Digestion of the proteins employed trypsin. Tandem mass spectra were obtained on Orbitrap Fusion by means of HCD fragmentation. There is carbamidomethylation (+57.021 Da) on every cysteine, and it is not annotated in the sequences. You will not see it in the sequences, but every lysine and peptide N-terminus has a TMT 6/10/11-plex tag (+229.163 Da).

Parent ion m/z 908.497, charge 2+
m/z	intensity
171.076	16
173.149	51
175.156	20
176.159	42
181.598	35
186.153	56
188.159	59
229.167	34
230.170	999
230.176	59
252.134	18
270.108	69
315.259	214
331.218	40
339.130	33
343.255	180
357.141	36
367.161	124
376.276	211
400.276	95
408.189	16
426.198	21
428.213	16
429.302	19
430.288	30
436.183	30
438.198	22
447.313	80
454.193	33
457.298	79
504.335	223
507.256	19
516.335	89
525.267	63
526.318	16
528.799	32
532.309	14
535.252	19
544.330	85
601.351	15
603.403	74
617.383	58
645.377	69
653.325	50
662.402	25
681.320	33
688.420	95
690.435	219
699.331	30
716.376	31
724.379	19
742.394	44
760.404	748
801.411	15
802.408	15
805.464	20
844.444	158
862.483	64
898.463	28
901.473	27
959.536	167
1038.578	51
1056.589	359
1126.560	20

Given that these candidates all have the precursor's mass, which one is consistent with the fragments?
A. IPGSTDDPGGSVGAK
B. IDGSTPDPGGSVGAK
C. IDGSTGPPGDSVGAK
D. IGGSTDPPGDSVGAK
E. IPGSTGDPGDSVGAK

Option D, IGGSTDPPGDSVGAK.

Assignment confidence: 99%
Identified fragments: whole tag (230.170), PPG internal (252.134), PGD internal (270.108), a1+ (315.259), b1+ (343.255), PGDS internal (357.141), DPPG internal (367.161), y1+ (376.276), b2+ (400.276), a3+ (429.302), y2-NH3+ (430.288), y2+ (447.313), PPGDS internal (454.193), b3+ (457.298), y3+ (504.335), a4+ (516.335), b4-H2O+ (526.318), y9++ (528.799), b4+ (544.330), y4+ (603.403), a5+ (617.383), b5+ (645.377), y5+ (690.435), b6-H2O+ (742.394), b6+ (760.404), y6+ (805.464), y7+ (862.483), y8+ (959.536), y9-H2O+ (1038.578), y9+ (1056.589), b10+ (1126.560)